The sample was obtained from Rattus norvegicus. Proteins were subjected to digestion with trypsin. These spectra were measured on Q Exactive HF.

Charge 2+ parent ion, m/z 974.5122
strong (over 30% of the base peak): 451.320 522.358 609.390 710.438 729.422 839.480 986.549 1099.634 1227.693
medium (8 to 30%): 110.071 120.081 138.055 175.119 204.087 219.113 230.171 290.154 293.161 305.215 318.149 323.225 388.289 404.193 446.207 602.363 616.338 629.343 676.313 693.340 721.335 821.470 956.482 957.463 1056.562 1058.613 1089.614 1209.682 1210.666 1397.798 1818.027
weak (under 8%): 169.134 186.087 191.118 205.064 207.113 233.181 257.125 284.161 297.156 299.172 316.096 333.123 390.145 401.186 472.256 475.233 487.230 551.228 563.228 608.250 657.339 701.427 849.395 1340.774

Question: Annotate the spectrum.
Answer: 120.08 imm(F), 186.09 GQ internal, 191.12 a_2+, 205.06 M(+15.99)G internal, 219.11 b_2+, 257.13 AGQ internal, 299.17 GIQ internal, 305.22 tag ion, 318.15 M(+15.99)GI internal, 333.12 GQM(+15.99) internal, 390.15 GQM(+15.99)G internal, 404.19 b_4+, 446.21 QM(+15.99)GI internal, 451.32 y_1+, 487.23 b_5-CH4SO+, 522.36 y_2+, 551.23 b_5+, 608.25 b_6+, 609.39 y_3+, 657.34 b_7-CH4SO+, 693.34 a_7+, 710.44 y_4+, 721.34 b_7+, 821.47 y_5-H2O+, 839.48 y_5+, 849.40 b_8+, 986.55 y_6+, 1099.63 y_7+, 1209.68 y_8-H2O+, 1210.67 y_8-NH3+, 1227.69 y_8+, 1340.77 y_9+, 1397.80 y_10+

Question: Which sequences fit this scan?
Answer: FAGQM(+15.99)GIQLFETSAK(+304.21), 99%

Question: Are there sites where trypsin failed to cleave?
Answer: None.